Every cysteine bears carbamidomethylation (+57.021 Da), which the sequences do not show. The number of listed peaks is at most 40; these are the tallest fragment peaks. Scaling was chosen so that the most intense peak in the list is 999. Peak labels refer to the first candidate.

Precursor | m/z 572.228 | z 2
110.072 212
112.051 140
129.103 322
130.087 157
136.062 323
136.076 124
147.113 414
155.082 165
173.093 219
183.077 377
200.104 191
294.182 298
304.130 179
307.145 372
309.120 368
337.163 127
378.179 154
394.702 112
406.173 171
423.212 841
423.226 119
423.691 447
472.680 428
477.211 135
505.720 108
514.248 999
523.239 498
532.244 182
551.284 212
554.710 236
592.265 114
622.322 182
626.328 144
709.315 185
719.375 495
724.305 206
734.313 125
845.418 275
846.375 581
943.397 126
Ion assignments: 147.11 y1 +K | 307.15 y2 +C | 472.68 y6 2+ | 200.10 b2 +AQ | 337.16 b3 +H | 129.10 y1-H2O | 130.09 y1-NH3 | 709.32 y5-H3PO4 | 846.38 y6-H3PO4 | 423.69 y6-H3PO4 2+ | 183.08 b2-NH3 | 592.27 b5-H3PO4 | 523.24 precursor-H3PO4 2+ | 110.07 immonium H
Best hit: AQHS(+79.97)WFCK
How sure: 99%
PTMs: phosphorylation on S4; Formula: C48H67N14O15PS; Theoretical neutral mass: 1142.4369 Da; Bond coverage: 4 of 7; Protein: PHD finger protein 24 (PHF24, Q9UPV7); Location: 319-326; Organism: Homo sapiens; Measured neutral mass: 1142.441 Da

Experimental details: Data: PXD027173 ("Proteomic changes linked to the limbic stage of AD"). Sample origin: Homo sapiens. Digestion enzyme: trypsin. Instrument and fragmentation method: Q Exactive HF, HCD.